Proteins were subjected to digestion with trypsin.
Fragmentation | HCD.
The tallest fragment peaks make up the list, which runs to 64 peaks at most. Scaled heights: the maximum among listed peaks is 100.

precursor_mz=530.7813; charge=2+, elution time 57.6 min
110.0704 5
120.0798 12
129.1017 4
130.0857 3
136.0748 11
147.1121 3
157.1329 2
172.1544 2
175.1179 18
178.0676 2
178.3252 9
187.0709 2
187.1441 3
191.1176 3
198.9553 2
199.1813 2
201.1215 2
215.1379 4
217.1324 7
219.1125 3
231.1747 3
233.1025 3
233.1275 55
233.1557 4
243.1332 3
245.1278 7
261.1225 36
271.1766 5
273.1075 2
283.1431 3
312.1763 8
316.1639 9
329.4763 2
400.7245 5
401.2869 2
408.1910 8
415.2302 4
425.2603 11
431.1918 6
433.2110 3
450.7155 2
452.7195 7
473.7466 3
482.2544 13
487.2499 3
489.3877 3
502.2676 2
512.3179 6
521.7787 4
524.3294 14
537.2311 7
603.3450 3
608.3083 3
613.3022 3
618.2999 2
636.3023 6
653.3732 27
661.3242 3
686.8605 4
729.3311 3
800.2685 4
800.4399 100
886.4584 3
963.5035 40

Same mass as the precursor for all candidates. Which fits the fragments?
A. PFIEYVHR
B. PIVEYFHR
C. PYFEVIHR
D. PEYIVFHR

Choice C, PYFEVIHR. Matched b and y ions stand at 7 for A, 5 for B, 13 for C and 5 for D.

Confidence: high
Assignments:
800.4399: y6
233.1275: a2
963.5035: y7
261.1225: b2
653.3732: y5
175.1179: y1
524.3294: y4
482.2544: y7++
120.0798: immonium F
425.2603: y3
136.0748: immonium Y
408.1910: b3
312.1763: y2
537.2311: b4
636.3023: b5
110.0704: immonium H
400.7245: y6++
521.7787: p-H2O++
608.3083: a5
473.7466: y7-NH3++